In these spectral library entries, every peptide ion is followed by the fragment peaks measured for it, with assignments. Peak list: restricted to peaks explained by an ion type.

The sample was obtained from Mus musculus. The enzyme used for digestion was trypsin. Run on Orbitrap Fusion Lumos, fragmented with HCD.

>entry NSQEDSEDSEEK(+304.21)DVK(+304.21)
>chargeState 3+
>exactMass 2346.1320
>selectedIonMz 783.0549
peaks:
• 101.07|38 = imm. Q
• 174.09|26 = a2
• 184.07|15 = b2-H2O
• 185.06|10 = b2-NH3
• 202.08|25 = b2
• 216.10|24 = SQ internal
• 258.11|12 = QE internal
• 305.21|25 = cleaved tag
• 312.13|21 = b3-H2O
• 313.12|25 = b3-NH3
• 330.14|25 = b3
• 332.11|10 = EDS internal
• 345.14|9 = SQE internal
• 451.32|100 = y1
• 549.36|44 = y4(2+)
• 550.39|55 = y2
• 562.35|9 = EK(+304.21) internal
• 613.89|34 = y5(2+)
• 665.42|36 = y3
• 678.40|12 = y6(2+)
• 678.91|15 = y6(2+) isotope
• 721.92|39 = y7(2+)
• 779.43|31 = y8(2+)
• 843.96|15 = y9(2+)
• 844.46|19 = y9(2+) isotope
• 887.47|11 = y10(2+)
• 887.97|14 = y10(2+) isotope
• 944.98|29 = y11(2+)
• 1009.52|10 = y12(2+)
END
Chance of being right: 0.99

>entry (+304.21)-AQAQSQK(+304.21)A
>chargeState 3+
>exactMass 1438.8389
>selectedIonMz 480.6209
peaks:
• 101.07|17 = imm. Q
• 198.09|8 = QS-H2O internal
• 200.10|7 = QA internal
• 216.10|8 = QS internal
• 305.21|41 = cleaved tag
• 348.26|5 = a1
• 376.25|51 = b1
• 424.25|2 = y5-H2O(2+)
• 476.32|7 = a2
• 487.28|4 = b2-NH3
• 504.31|100 = b2
• 522.36|43 = y2
• 547.35|10 = a3
• 558.32|9 = b3-NH3
• 561.37|3 = QK(+304.21) internal
• 575.35|44 = b3
• 632.40|2 = y3-H2O
• 633.39|8 = y3-NH3
• 648.40|6 = SQK(+304.21) internal
• 650.42|7 = y3
• 675.41|3 = a4
• 703.41|11 = b4
• 720.43|2 = y4-NH3
• 737.45|18 = y4
• 772.43|3 = b5-H2O
• 790.44|3 = b5
END
Chance of being right: 0.99

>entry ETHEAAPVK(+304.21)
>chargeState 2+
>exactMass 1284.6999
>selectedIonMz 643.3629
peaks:
• 110.07|23 = imm. H
• 239.11|6 = TH internal
• 249.10|4 = HE-H2O internal
• 267.11|15 = HE internal
• 305.21|5 = cleaved tag
• 320.14|7 = HEA-H2O internal
• 338.15|6 = HEA internal
• 350.15|27 = b3-H2O
• 368.16|24 = b3
• 409.18|9 = HEAA internal
• 439.19|4 = THEA internal
• 451.32|35 = y1
• 469.20|6 = a4
• 479.19|17 = b4-H2O
• 497.20|20 = b4
• 528.31|6 = y7(2+)
• 540.24|5 = a5
• 550.23|17 = b5-H2O
• 550.39|8 = y2
• 568.24|22 = b5
• 611.28|5 = a6
• 621.26|7 = b6-H2O
• 639.27|15 = b6
• 647.44|100 = y3
• 718.48|32 = y4
• 789.52|19 = y5
• 918.56|8 = y6
END
Chance of being right: 0.90

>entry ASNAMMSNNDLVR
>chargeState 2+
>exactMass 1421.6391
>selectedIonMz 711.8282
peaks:
• 104.05|6 = imm. M
• 141.07|5 = b2-H2O
• 158.09|11 = y1-NH3
• 159.08|5 = b2
• 175.12|26 = y1
• 186.09|9 = NA internal
• 202.08|11 = SN internal
• 245.13|2 = a3
• 255.11|10 = b3-H2O
• 256.09|3 = b3-NH3
• 257.16|3 = y2-NH3
• 273.12|35 = b3
• 274.19|7 = y2
• 316.16|12 = a4
• 317.13|6 = NAM internal
• 326.15|4 = b4-H2O
• 344.12|4 = NND internal
• 344.16|27 = b4
• 387.27|27 = y3
• 404.16|2 = SNAM internal
• 431.15|5 = SNND internal
• 458.17|3 = b5-NH3
• 475.20|4 = b5
• 502.30|5 = y4
• 599.32|3 = y5-NH3
• 616.34|8 = y5
• 730.39|15 = y6
• 799.41|3 = y7-H2O
• 800.39|5 = y7-NH3
• 817.42|76 = y7
• 930.45|6 = y8-H2O
• 931.43|6 = y8-NH3
• 948.46|100 = y8
• 1061.49|3 = y9-H2O
• 1062.47|5 = y9-NH3
• 1079.50|65 = y9
• 1150.54|23 = y10
• 1264.58|3 = y11
END
Chance of being right: 0.99

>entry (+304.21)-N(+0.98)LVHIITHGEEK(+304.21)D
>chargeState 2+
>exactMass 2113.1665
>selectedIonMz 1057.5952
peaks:
• 110.07|7 = imm. H
• 305.21|19 = cleaved tag
• 350.22|8 = LVH internal
• 420.24|66 = b1
• 505.33|16 = a2
• 533.33|53 = b2
• 566.35|16 = y2
• 604.40|17 = a3
• 632.39|95 = b3
• 695.39|19 = y3
• 741.46|25 = a4
• 769.45|100 = b4
• 824.43|11 = y4
• 854.54|12 = a5
• 881.45|46 = y5
• 882.54|45 = b5
• 995.62|30 = b6
• 1018.51|45 = y6
• 1078.65|20 = b7-H2O
• 1119.56|38 = y7
• 1232.65|19 = y8
• 1345.72|15 = y9
• 1482.78|13 = y10
• 1483.79|20 = y10 isotope
END
Chance of being right: 0.99